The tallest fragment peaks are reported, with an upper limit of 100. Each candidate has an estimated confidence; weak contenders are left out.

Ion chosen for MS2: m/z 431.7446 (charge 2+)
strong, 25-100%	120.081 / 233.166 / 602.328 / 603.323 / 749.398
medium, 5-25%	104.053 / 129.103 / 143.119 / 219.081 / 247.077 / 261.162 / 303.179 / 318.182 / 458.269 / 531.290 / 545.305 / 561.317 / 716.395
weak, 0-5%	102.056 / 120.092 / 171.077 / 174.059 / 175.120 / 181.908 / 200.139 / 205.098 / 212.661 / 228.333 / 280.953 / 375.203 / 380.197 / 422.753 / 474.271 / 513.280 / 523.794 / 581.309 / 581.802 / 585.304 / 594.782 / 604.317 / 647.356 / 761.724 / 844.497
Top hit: LFGIEGRA (0.95)
Modifications: none; Molecular formula: C39H63N11O11; Precursor error: +4.4 ppm; Explained intensity: 60%; Bond coverage: 4 of 7; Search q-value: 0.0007; Protein: D-tagatose-1,6-bisphosphate aldolase subunit GatY (DEACI_1561, A0A8S0W2R3)
Identified fragments:
102.056: imm E
120.081: imm F
205.098: int. FG
233.166: a2
261.162: b2
303.179: y3
318.182: b3
375.203: y7(2+)
545.305: y5
585.304: y6-NH3
602.328: y6
749.398: y7

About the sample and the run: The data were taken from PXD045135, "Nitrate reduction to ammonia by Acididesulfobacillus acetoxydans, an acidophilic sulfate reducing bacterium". Sample source (organism): Acididesulfobacillus acetoxydans. Recorded for this sample: strain: DSM 29876; material: cells; medium: anoxic basal medium with glycerol and yeast extract; time: mid-exponential phase; treatment: sulfate as electron acceptor (20 mM sulfate). The proteins underwent trypsin digestion. Data were collected with HCD fragmentation on Orbitrap Exploris 480.